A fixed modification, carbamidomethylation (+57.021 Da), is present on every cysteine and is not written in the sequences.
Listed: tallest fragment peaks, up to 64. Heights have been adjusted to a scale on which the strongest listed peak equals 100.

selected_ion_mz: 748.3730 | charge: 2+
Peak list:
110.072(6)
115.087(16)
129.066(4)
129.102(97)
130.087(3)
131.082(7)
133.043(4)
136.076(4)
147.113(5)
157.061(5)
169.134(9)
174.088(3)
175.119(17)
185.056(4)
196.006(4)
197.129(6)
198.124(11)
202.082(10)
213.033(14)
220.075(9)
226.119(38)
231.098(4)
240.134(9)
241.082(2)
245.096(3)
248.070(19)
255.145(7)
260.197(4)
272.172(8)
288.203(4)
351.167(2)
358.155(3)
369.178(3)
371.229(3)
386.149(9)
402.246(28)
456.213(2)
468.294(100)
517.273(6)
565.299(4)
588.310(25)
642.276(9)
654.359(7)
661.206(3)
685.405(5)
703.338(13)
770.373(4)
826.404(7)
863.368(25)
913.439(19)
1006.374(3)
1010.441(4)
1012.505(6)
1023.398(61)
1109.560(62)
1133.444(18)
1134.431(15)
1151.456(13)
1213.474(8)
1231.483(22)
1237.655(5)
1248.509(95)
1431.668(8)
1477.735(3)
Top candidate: EEKPVSGDADPVPR [very strong]
Elemental formula: C63H102N18O24; Backbone bonds with an ion: 8 of 13; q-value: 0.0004; Observed mass: 1494.731 Da; Residues the ladder does not order: V5-S6, G7-D8, A9-D10, P11-V12
Fragment assignments: y1 at 175.119 | a2 at 231.098 | b2-H2O at 241.082 | y2-NH3 at 255.145 | y2 at 272.172 | b3-H2O at 369.178 | int PVSGD at 456.213 | y4 at 468.294 | b5-H2O at 565.299 | y6 at 654.359 | y8 at 826.404 | b10-H2O at 1010.441 | y10 at 1012.505 | y11 at 1109.560 | y12 at 1237.655

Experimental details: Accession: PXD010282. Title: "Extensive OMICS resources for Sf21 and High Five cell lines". The study covers Spodoptera frugiperda and Trichoplusia ni. Conditions of this sample: strain: Sf21; material: cells; extract: tryptic peptides, high pH reversed-phase prefractionated; method: MaxQuant Andromeda peak list, HCD FTMS. The protein sample was treated with trypsin for digestion. Note that fragments of known charge are reported as if singly charged.